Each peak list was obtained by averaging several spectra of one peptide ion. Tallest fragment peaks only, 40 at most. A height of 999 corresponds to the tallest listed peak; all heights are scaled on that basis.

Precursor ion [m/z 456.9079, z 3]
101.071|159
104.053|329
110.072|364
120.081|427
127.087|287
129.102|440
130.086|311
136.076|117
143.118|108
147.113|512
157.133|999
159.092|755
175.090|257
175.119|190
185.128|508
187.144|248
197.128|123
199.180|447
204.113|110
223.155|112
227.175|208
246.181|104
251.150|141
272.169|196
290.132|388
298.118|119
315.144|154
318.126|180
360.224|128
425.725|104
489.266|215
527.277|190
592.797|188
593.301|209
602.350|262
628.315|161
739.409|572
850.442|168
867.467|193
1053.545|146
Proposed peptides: {"LAMWQHLENVK": 0.99}
Elemental formula: C62H97N17O16S; Calculated monoisotopic mass: 1367.7020 Da; Explained intensity: 74%; Species: Escherichia coli; Residues the ladder does not order: none
Peaks accounted for:
imm Q	101.071
imm M	104.053
imm H	110.072
y1-H2O	129.102
y1-NH3	130.086
y1	147.113
a2	157.133
imm W	159.092
b2	185.128
int(HL-CO)	223.155
y2	246.181
int(HL)	251.150
int(MW-CO)	290.132
int(WQ)	315.144
int(MW)	318.126
y3	360.224
y7-NH3(2+)	425.725
y4	489.266
y8(2+)	527.277
y9(2+)	592.797
y9(2+) isotope	593.301
y5	602.350
y10(2+)	628.315
y6	739.409
y7-NH3	850.442
y7	867.467
y8	1053.545

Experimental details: The origin of the sample is Escherichia coli. How were the ions fragmented? By HCD.